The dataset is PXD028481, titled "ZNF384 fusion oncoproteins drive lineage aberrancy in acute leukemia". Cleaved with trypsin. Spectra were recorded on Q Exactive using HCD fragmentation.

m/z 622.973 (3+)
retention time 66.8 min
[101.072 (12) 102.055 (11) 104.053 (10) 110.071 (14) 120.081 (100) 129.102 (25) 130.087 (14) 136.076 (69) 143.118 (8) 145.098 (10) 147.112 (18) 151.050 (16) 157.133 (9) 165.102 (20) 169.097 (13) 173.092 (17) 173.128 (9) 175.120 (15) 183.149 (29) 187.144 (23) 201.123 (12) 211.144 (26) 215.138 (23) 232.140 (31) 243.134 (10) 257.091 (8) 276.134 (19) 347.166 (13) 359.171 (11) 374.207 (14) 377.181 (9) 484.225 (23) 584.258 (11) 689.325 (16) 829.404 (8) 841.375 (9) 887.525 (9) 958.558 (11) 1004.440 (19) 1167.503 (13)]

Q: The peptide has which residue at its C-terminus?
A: Arginine (R)

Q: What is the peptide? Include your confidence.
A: FQTIPLYYIEDHN[Deamidated]GR
Conf.: 0.99

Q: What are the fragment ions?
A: [(101.072, "immonium Q"), (102.055, "immonium E"), (110.071, "immonium H"), (120.081, "immonium F"), (136.076, "immonium Y"), (175.120, "y1+"), (183.149, "int IP-CO"), (187.144, "int TI-CO"), (211.144, "int IP"), (215.138, "int TI"), (232.140, "y2+"), (243.134, "int IE"), (276.134, "b2+"), (347.166, "y3+"), (359.171, "b3-H2O+"), (374.207, "int PLY"), (377.181, "b3+"), (484.225, "y4+"), (584.258, "y9++"), (689.325, "y11++"), (841.375, "y7+"), (1004.440, "y8+"), (1167.503, "y9+")]

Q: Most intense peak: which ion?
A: m/z 120.081: immonium F, the immonium ion of phenylalanine.

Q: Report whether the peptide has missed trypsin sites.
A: None present.

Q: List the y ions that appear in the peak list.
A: y1, y2, y3, y4, y7, y8, y9 and y11.

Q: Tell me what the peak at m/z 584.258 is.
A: m/z 584.258 is labelled y9++, which refers to the last 9 residues (YYIEDHNGR), charge 2+.